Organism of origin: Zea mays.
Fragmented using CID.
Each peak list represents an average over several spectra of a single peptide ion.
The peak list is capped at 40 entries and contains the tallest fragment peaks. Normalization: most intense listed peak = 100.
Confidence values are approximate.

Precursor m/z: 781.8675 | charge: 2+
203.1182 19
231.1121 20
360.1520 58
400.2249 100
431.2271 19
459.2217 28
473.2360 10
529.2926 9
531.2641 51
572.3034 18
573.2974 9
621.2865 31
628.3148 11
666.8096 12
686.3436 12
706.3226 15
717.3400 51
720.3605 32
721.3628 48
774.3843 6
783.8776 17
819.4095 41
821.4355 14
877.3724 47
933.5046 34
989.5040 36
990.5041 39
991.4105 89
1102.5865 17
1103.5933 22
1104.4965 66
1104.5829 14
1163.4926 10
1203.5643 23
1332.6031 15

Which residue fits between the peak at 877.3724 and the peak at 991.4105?
A gap of 114.0381 fits asparagine (N), residue mass 114.0429.

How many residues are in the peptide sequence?
Its length is 12 residues.

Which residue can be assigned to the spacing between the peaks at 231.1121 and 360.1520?
Delta = 129.0399; match: glutamate (E) (residue mass 129.0426).

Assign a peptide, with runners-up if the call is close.
1. MVEVLNC[Carbamidomethyl]WMPQR: 0.99

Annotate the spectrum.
{"400.2249": "y3", "991.4105": "y7", "1104.4965": "y8", "360.1520": "b3", "717.3400": "y5", "531.2641": "y4", "877.3724": "y6", "459.2217": "b4", "1203.5643": "y9", "231.1121": "b2", "431.2271": "a4", "203.1182": "a2", "572.3034": "b5", "1332.6031": "y10", "666.8096": "y10++", "686.3436": "b6", "1163.4926": "b9", "573.2974": "b5 M+1"}

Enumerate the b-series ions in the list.
b2, b3, b4, b5, b6 and b9.